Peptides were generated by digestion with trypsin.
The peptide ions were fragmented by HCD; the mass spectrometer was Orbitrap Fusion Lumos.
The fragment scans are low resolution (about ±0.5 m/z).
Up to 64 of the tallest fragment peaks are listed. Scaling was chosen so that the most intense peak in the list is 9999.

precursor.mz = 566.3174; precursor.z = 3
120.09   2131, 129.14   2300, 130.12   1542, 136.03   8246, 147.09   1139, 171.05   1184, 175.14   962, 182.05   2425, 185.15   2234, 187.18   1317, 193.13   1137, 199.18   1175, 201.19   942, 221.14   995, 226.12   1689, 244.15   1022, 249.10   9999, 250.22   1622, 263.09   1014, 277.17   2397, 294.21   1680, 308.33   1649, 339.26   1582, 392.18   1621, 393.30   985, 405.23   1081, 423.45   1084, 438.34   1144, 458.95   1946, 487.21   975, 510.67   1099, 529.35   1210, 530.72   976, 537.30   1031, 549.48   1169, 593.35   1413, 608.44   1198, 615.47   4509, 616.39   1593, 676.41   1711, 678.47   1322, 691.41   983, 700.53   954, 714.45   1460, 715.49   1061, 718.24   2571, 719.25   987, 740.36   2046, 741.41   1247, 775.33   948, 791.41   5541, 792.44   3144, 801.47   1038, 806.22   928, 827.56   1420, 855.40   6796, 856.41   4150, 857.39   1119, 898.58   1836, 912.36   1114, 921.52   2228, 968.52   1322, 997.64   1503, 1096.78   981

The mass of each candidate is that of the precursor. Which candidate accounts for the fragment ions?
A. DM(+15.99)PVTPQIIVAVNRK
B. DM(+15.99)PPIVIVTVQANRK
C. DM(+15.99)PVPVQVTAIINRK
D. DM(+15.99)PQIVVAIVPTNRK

Best fit: D
The number of matched b and y ions is 8 for A, 8 for B, 7 for C and 12 for D.

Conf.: 99%
Labelled peaks: y1-18 (129.14); y1 (147.09); b2 (263.09); y5^2 (308.33); y5 (615.47); y5 M+1 (616.39); b6 (700.53); y6 (714.45); y13^2 (718.24); y14^2 (791.41); y7 (827.56); y8 (898.58); y9 (997.64); y10 (1096.78)